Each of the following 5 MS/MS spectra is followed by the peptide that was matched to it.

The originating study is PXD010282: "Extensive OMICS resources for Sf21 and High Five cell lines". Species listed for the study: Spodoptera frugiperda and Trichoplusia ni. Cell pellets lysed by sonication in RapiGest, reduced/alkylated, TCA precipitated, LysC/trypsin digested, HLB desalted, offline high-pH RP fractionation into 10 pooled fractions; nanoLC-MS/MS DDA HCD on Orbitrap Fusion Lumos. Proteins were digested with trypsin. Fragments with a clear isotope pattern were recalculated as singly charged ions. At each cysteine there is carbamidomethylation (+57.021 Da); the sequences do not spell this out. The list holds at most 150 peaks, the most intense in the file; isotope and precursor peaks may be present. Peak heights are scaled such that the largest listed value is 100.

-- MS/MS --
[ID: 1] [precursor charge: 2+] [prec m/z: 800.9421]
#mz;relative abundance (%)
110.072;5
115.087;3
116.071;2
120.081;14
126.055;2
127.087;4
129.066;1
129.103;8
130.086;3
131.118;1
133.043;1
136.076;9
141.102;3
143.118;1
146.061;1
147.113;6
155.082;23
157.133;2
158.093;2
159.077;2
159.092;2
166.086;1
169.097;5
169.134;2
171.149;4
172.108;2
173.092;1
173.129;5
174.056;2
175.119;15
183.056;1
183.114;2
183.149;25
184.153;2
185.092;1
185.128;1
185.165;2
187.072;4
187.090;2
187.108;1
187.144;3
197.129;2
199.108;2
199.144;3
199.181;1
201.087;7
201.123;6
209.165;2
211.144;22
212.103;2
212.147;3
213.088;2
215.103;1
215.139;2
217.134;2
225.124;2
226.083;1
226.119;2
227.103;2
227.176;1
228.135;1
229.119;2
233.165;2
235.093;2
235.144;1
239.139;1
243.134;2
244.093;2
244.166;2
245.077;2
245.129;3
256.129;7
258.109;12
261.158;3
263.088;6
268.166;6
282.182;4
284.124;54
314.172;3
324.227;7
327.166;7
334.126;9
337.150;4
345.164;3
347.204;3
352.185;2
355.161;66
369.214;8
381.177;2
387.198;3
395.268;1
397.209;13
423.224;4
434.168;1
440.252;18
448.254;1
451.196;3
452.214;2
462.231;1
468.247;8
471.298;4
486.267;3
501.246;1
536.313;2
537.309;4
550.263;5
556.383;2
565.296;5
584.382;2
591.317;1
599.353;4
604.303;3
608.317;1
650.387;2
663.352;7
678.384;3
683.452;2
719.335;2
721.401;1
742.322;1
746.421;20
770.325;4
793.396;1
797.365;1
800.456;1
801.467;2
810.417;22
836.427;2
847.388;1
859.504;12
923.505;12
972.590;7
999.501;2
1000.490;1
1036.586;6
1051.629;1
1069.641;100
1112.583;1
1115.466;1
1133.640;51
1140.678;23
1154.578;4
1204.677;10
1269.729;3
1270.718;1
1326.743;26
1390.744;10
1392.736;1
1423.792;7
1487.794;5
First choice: LPGEAPLIFLVM(+15.99)ER - 99%
Molecular formula: C74H121N17O20S
Error: +0.1 ppm
Neutral mass: 1599.870 Da
Ion assignments: 1069.641 = y9-CH4SO | 355.161 = internal PGEA | 284.124 = internal PGE | 1133.640 = y9 | 1326.743 = y12-CH4SO | 183.149 = a2 | 1140.678 = y10-CH4SO | 810.417 = y6 | 211.144 = b2 | 746.421 = y6-CH4SO | 440.252 = a5 | 175.119 = y1 | 120.081 = immonium F | 397.209 = b4 | 859.504 = y7-CH4SO | 258.109 = internal GEA | 923.505 = y7 | 1390.744 = y12 | 1204.677 = y10 | 468.247 = b5 | 369.214 = a4 | 324.227 = internal PLI | 972.590 = y8-CH4SO | 1423.792 = y13-CH4SO | 663.352 = y5 | 1036.586 = y8 | 268.166 = b3 | 565.296 = b6 | 550.263 = y4 | 1487.794 = y13 | 599.353 = y5-CH4SO | 471.298 = internal PLIF | 282.182 = internal APL | 678.384 = b7 | 387.198 = y3-CH4SO | 1269.729 = y11-CH4SO | 212.147 = b2 isotope | 451.196 = y3 | 486.267 = y4-CH4SO | 584.382 = internal PLIFL | 452.214 = internal PGEAP | 184.153 = a2 isotope | 650.387 = a7 | 158.093 = y1-NH3 | 683.452 = internal PLIFLV | 1051.629 = b10 | 395.268 = internal APLI | 434.168 = y3-NH3 | 793.396 = y6-NH3

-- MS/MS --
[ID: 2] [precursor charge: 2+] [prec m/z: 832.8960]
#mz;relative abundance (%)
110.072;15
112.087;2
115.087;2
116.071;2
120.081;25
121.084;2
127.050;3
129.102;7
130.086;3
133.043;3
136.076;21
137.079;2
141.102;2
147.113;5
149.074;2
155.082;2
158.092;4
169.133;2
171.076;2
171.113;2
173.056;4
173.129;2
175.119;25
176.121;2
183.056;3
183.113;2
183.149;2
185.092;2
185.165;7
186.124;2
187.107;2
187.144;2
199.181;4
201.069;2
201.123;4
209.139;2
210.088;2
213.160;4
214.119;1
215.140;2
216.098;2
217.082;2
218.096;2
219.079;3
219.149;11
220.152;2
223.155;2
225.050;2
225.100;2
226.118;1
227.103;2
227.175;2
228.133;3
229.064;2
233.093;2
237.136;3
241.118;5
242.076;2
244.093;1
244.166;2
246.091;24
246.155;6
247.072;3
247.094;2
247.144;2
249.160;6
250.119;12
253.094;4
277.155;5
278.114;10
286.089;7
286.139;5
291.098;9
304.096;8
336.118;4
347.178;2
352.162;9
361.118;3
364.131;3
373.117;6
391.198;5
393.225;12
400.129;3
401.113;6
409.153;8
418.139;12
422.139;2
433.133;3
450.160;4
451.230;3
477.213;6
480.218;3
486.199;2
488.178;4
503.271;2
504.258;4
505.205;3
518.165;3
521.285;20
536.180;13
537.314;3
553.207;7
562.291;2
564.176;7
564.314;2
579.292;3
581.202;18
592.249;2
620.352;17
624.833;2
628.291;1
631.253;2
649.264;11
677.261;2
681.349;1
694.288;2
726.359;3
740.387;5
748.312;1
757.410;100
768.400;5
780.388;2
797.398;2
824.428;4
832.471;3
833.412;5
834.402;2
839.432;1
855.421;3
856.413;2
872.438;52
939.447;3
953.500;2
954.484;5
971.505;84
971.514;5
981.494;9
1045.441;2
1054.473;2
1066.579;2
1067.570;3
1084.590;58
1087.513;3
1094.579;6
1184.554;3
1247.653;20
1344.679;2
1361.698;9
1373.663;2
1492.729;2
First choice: GDMNYIVDHVQFAR - 99%
Molecular formula: C73H109N21O22S
Error: -0.1 ppm
Neutral mass: 1663.777 Da
Ion assignments: 757.410 = y6 | 971.505 = y8 | 1084.590 = y9 | 872.438 = y7 | 175.119 = y1 | 120.081 = immonium F | 246.091 = internal MN | 136.076 = immonium Y | 1247.653 = y10 | 521.285 = y4 | 581.202 = b5 | 620.352 = y5 | 110.072 = immonium H | 418.139 = b4 | 250.119 = internal NY-CO | 393.225 = y3 | 278.114 = internal NY | 352.162 = internal VDH | 1361.698 = y11 | 409.153 = internal MNY | 304.096 = b3 | 564.176 = b5-NH3 | 185.165 = internal IV-CO | 553.207 = a5 | 286.089 = b3-H2O | 401.113 = b4-NH3 | 249.160 = internal YI-CO | 246.155 = y2 | 740.387 = y6-NH3 | 954.484 = y8-NH3 | 391.198 = internal NYI | 277.155 = internal YI | 253.094 = internal DH | 173.056 = b2 | 213.160 = internal IV | 504.258 = y4-NH3 | 158.092 = y1-NH3 | 451.230 = internal VDHV | 400.129 = b4-H2O | 480.218 = internal DHVQ | 228.133 = internal VQ | 1067.570 = y9-NH3 | 361.118 = internal DMN | 237.136 = internal HV | 218.096 = internal MN-CO | 953.500 = y8-H2O | 225.100 = internal DH-CO | 503.271 = y4-H2O | 1045.441 = b9 | 1492.729 = y12 | 677.261 = b6-NH3 | 176.121 = y1 isotope | 694.288 = b6 | 247.094 = internal MN isotope | 112.087 = immonium R-NH3 | 1344.679 = y11-NH3 | 137.079 = immonium Y isotope | 1066.579 = y9-H2O | 209.139 = internal HV-CO | 121.084 = immonium F isotope | 681.349 = y11^2+

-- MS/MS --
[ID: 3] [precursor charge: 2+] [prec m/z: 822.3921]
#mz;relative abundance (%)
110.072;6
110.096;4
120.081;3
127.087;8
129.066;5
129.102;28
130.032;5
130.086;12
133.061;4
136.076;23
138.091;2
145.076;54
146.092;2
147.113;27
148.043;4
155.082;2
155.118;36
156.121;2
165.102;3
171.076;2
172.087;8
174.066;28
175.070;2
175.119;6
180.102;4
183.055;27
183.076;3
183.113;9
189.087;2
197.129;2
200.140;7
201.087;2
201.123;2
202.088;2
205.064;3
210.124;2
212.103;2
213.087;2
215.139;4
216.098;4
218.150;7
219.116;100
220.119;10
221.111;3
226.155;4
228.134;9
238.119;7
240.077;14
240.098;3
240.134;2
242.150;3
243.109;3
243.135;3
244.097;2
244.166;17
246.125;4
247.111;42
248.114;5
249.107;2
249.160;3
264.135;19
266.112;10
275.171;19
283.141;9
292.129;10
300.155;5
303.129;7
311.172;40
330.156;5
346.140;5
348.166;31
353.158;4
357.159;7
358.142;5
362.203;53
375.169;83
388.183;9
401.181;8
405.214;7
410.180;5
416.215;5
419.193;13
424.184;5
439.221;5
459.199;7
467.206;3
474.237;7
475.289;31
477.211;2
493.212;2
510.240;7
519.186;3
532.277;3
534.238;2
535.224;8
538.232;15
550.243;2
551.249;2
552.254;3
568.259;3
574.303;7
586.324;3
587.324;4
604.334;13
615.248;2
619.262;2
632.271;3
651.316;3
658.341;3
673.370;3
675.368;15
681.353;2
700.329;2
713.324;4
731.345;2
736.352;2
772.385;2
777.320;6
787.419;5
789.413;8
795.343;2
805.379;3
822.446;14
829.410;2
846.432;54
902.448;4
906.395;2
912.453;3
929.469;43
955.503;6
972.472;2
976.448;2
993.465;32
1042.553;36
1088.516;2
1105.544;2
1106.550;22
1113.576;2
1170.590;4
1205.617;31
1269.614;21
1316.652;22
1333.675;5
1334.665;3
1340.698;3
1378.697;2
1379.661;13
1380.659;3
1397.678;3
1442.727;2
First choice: M(+15.99)VQYLM(+15.99)GNAEISGAK - 99%
Molecular formula: C69H114N18O24S2
Error: +0.1 ppm
Neutral mass: 1642.770 Da
Ion assignments: 219.116 = a2 | 375.169 = b3 | 846.432 = y9 | 362.203 = y4 | 929.469 = y10-CH4SO | 247.111 = b2 | 311.172 = b3-CH4SO | 1042.553 = y11-CH4SO | 993.465 = y10 | 475.289 = y5 | 1205.617 = y12-CH4SO | 129.102 = y1-H2O | 147.113 = y1 | 136.076 = immonium Y | 1106.550 = y11 | 1269.614 = y12 | 275.171 = y3 | 264.135 = internal QY-CO | 538.232 = b4 | 675.368 = y7 | 1379.661 = y13-H2O | 604.334 = y6 | 130.086 = y1-NH3 | 292.129 = internal QY | 220.119 = a2 isotope | 228.134 = internal VQ | 183.113 = b2-CH4SO | 789.413 = y8 | 357.159 = b3-H2O | 510.240 = a4 | 405.214 = internal QYL | 218.150 = y2 | 200.140 = y2-H2O | 474.237 = b4-CH4SO | 1333.675 = y13-CH4SO | 129.066 = internal GA | 248.114 = b2 isotope | 358.142 = b3-NH3 | 216.098 = internal SGA | 215.139 = internal EI-CO | 1380.659 = y13-H2O isotope | 651.316 = b5 | 1397.678 = y13 | 658.341 = y7-NH3 | 183.076 = internal AE-H2O | 205.064 = internal M(+15.99)G | 243.109 = internal GNA | 586.324 = y6-H2O | 243.135 = internal EI | 976.448 = y10-NH3 | 201.087 = internal AE | 772.385 = y8-NH3 | 201.123 = y2-NH3 | 829.410 = y9-NH3

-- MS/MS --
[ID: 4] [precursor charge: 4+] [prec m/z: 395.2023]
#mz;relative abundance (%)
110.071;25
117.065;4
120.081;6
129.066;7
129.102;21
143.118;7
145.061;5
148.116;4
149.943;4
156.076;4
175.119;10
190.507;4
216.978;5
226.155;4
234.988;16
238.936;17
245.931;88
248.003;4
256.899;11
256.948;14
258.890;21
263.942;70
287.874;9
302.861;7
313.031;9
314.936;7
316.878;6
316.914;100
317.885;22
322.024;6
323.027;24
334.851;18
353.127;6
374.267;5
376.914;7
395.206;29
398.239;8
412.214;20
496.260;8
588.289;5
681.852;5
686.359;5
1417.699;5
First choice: AGSGLNSPAHCKPGPK - 90%
Molecular formula: C66H108N22O21S
Error: +1.3 ppm
Neutral mass: 1576.780 Da
Ion assignments: 110.071 = immonium H | 129.102 = y1-H2O | 412.214 = y7^2+ | 398.239 = y4 | 496.260 = y9^2+ | 129.066 = b2 | 588.289 = y11-NH3^2+ | 686.359 = y6 | 681.852 = y13^2+ | 226.155 = y2-H2O

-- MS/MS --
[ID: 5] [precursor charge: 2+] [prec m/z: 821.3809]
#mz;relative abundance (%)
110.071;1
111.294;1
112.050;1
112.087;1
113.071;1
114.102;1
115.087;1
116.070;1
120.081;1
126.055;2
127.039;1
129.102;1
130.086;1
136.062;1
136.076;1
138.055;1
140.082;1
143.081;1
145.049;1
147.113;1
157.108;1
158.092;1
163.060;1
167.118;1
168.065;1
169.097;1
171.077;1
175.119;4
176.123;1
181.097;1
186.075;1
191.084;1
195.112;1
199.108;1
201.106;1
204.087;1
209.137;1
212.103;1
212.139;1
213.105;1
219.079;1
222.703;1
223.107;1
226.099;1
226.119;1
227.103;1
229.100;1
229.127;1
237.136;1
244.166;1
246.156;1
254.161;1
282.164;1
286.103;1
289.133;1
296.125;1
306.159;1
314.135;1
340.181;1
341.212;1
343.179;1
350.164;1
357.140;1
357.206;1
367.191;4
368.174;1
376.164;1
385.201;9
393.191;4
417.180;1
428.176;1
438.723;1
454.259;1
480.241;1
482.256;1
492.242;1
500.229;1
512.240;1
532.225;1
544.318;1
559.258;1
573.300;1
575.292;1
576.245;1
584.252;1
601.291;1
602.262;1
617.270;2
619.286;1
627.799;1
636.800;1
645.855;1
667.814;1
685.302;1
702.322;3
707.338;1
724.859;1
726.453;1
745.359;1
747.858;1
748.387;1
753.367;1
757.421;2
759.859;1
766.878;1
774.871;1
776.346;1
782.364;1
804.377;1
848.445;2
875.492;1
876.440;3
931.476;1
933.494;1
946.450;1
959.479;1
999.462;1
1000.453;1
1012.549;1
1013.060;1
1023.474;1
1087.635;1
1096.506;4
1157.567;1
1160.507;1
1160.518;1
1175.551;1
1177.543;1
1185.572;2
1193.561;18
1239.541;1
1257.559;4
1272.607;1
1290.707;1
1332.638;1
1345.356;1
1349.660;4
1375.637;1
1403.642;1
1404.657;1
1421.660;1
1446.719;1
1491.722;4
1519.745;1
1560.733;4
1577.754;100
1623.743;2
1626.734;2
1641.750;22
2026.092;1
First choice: MPRPPPAEM(+15.99)PESMR - 90%
Molecular formula: C68H112N20O21S3
Error: -0.0 ppm
Neutral mass: 1640.747 Da
Ion assignments: 1641.750 = precursor | 1193.561 = y11-CH4SO | 385.201 = b3 | 1349.660 = y12-CH4SO | 1257.559 = y11 | 175.119 = y1 | 367.191 = b3-H2O | 393.191 = y3 | 1096.506 = y10-CH4SO | 876.440 = b8 | 702.322 = y6-CH4SO | 1185.572 = b11-CH4SO | 848.445 = a8 | 368.174 = b3-NH3 | 619.286 = y5 | 959.479 = b9-CH4SO | 112.087 = immonium R-NH3 | 357.206 = a3 | 999.462 = y9-CH4SO | 158.092 = y1-NH3 | 1446.719 = y13-CH4SO | 201.106 = a2 | 1023.474 = b9 | 1160.507 = y10 | 157.108 = y1-H2O | 1403.642 = b13-CH4SO | 707.338 = y12^2+ | 289.133 = y2-NH3 | 1404.657 = b13-CH4SO isotope | 602.262 = y5-NH3 | 376.164 = y3-NH3 | 306.159 = y2 | 229.100 = b2 | 176.123 = y1 isotope | 482.256 = b4 | 500.229 = y9-CH4SO^2+ | 512.240 = b9^2+ | 532.225 = y9^2+ | 1272.607 = b12-CH4SO | 438.723 = b8^2+ | 1239.541 = y11-H2O | 454.259 = a4